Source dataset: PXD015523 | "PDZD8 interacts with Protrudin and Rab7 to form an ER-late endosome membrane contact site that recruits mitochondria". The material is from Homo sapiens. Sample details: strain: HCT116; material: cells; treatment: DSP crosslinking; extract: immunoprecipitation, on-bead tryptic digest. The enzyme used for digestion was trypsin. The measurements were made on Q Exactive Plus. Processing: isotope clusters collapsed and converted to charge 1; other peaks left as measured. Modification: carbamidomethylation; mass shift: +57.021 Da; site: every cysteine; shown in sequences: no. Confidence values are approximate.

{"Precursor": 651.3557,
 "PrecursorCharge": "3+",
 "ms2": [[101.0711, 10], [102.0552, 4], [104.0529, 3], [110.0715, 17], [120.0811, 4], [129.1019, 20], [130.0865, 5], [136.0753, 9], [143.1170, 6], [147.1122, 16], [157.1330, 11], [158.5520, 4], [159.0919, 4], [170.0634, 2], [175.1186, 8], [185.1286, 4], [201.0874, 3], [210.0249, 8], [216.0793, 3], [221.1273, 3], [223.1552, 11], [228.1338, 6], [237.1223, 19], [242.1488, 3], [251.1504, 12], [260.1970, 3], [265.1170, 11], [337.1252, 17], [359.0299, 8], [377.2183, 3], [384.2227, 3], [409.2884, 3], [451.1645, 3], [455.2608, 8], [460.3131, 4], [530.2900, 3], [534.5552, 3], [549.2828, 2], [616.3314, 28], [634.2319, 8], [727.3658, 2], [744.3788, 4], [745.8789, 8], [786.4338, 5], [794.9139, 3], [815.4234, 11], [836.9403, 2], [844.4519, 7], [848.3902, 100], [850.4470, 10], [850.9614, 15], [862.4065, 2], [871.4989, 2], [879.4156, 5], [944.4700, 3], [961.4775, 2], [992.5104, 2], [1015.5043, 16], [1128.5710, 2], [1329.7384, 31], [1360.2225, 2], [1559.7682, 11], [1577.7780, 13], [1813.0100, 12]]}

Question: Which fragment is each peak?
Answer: [(147.1122, "y1"), (616.3314, "y6"), (744.3788, "y7"), (815.4234, "y8"), (944.4700, "y9"), (1015.5043, "y10"), (1128.5710, "y11"), (185.1286, "b2"), (384.2227, "b4"), (455.2608, "b5"), (129.1019, "y1-H2O"), (130.0865, "y1-NH3"), (727.3658, "y7-NH3"), (157.1330, "a2"), (101.0711, "immonium Q"), (102.0552, "immonium E")]

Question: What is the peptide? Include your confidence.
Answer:
#1 ALQAAIQQLAEAQPEATAK (firm)

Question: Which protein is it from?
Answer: Stalled ribosome sensor GCN1 (GCN1, Q92616), residues 69 to 87.

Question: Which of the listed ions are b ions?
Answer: b2, b4 and b5.